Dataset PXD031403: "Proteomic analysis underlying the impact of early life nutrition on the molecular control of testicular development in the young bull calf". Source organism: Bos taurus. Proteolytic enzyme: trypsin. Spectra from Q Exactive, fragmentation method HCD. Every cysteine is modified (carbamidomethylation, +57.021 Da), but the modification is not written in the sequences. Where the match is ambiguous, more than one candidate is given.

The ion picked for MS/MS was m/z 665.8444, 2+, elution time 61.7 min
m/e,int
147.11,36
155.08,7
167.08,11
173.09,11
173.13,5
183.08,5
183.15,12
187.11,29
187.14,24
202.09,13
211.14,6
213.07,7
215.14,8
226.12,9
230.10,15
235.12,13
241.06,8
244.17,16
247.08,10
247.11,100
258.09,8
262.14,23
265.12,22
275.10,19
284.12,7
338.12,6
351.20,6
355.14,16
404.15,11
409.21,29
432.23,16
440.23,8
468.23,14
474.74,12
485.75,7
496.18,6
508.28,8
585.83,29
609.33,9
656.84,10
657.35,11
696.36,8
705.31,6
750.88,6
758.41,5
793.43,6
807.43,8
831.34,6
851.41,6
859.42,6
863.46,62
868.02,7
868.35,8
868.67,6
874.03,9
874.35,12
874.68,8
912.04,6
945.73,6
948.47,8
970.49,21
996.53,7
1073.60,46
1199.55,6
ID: CPPLPQSAFSVK (very high)
Modified residues: only the fixed ones
Calculated monoisotopic mass: 1329.6751 Da
Precursor mass error: -0.6 ppm
Matched intensity: 31%
Backbone bonds with an ion: 6 of 11
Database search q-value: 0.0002
Neutral mass: 1329.674 Da
Fragment matches: 863.46 = y8, 1073.60 = y10, 147.11 = y1, 585.83 = y11 2+, 432.23 = y8 2+, 355.14 = b3, 230.10 = a2, 468.23 = b4, 657.35 = precursor-H2O 2+ iso1, 656.84 = precursor-H2O 2+, 440.23 = a4, 258.09 = b2, 851.41 = b8